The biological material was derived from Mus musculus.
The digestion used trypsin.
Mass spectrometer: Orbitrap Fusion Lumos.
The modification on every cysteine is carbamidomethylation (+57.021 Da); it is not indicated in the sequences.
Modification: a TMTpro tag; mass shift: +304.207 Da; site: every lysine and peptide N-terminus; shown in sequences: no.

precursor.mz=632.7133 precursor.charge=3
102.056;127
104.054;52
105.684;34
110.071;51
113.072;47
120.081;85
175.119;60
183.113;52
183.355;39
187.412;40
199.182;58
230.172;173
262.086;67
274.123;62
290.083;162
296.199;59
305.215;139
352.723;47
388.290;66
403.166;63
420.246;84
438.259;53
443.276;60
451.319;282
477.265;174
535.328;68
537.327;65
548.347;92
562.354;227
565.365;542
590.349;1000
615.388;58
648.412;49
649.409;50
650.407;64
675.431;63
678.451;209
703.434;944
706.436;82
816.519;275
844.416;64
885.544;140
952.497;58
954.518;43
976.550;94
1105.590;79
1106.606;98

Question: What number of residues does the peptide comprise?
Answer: 11 residues.

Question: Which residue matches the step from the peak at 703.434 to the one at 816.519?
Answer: With a residue mass of 113.084, leucine or isoleucine (L/I) matches the gap of 113.085.

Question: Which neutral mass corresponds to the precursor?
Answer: Applying (m/z − 1.00728) × 3 yields 1895.118 Da.

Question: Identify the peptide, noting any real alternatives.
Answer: DGIILCELINK
Chance of being right: 99%
Not ruled out: none close

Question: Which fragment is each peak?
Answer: b(3) at 590.349, b(4) at 703.434, y(2) at 565.365, y(1) at 451.319, b(5) at 816.519, a(3) at 562.354, y(3) at 678.451, b(2) at 477.265, int. CE at 290.083, whole tag at 305.215, E immonium at 102.056, b(6) at 976.550, b(1) at 420.246, b(7) at 1105.590, int. CE-28 at 262.086, int. LCE at 403.166, int. LC at 274.123